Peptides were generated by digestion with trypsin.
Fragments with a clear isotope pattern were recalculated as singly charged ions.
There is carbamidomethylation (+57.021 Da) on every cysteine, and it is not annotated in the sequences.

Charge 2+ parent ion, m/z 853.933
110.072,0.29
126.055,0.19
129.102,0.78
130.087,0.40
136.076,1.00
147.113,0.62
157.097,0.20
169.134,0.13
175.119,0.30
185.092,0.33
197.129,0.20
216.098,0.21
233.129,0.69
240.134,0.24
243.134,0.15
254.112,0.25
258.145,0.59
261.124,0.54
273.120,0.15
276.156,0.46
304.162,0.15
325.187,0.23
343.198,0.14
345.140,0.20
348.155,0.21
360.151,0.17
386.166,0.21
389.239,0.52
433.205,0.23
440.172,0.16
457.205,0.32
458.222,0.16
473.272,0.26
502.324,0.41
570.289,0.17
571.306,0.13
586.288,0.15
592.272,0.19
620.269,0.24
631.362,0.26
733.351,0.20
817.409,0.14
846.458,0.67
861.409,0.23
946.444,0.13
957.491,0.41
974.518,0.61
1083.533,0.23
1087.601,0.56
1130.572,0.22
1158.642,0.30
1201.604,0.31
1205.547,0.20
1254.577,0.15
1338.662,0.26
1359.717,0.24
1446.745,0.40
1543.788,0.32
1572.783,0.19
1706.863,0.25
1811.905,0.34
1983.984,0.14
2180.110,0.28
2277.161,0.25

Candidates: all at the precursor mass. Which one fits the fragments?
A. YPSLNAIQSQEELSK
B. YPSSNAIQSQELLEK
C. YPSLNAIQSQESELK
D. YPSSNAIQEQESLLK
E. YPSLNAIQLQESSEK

Select B (YPSSNAIQSQELLEK). b and y ions matched in the spectrum: 6 for A, 18 for B, 7 for C, 13 for D and 7 for E.

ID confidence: very high
Peak annotations:
y1-H2O 129.102
y1-NH3 130.087
immonium Y 136.076
y1 147.113
internal-PS-CO 157.097
internal-PS 185.092
internal-QS 216.098
a2 233.129
internal-EL 243.134
y2-H2O 258.145
b2 261.124
internal-SNA 273.120
y2 276.156
internal-SQE 345.140
b3 348.155
internal-SSNA 360.151
internal-PSSN 386.166
y3 389.239
internal-PSSNA 457.205
internal-SQEL 458.222
y4 502.324
internal-PSSNAI 570.289
y10-NH3++ 571.306
a6 592.272
b6 620.269
y5 631.362
b7 733.351
y7 846.458
b8 861.409
y8-NH3 957.491
y8 974.518
y9 1087.601
y10 1158.642
b11 1205.547
y12 1359.717
y13 1446.745
y14 1543.788
precursor 1706.863